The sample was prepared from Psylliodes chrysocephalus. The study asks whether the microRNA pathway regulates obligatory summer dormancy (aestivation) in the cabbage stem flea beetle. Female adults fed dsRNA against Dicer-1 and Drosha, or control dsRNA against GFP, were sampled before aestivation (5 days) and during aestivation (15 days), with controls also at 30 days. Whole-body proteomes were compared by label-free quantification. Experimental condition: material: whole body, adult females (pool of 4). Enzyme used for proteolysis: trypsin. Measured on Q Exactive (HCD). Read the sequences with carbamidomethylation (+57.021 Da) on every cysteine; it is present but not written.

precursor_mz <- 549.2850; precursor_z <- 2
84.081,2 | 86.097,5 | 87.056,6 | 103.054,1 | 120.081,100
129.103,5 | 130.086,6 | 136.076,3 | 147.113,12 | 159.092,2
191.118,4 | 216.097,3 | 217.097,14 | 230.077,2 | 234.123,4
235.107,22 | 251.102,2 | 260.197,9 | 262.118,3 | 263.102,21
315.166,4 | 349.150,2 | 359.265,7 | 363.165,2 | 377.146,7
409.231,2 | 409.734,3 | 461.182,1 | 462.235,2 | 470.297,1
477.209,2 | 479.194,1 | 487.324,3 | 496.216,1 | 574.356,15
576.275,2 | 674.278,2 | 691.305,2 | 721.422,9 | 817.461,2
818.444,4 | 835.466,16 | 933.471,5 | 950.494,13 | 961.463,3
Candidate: FDNFSQVLK (99%)
Modifications: none | Mass error: +0.1 ppm | Protein match: Glucose-6-phosphate isomerase (PSYICH_LOCUS11552, A0A9P0D3Q4) | Organism: Psylliodes chrysocephalus | Measured neutral mass: 1096.555 Da
Fragment assignments: imm. K-17 (84.081), imm. L/I (86.097), imm. N (87.056), imm. F (120.081), y1-18 (129.103), y1-17 (130.086), y1 (147.113), int. SQ (216.097), int. DN (230.077), int. NF-28 (234.123), a2 (235.107), y2 (260.197), int. NF (262.118), b2 (263.102), int. SQV (315.166), a3 (349.150), y3 (359.265), int. FSQ (363.165), b3 (377.146), y7-18^2 (409.231), int. FSQV (462.235), y4-17 (470.297), int. NFSQ (477.209), y4 (487.324), y5 (574.356), y6 (721.422), y7-18 (817.461), y7-17 (818.444), y7 (835.466), y8-17 (933.471), y8 (950.494)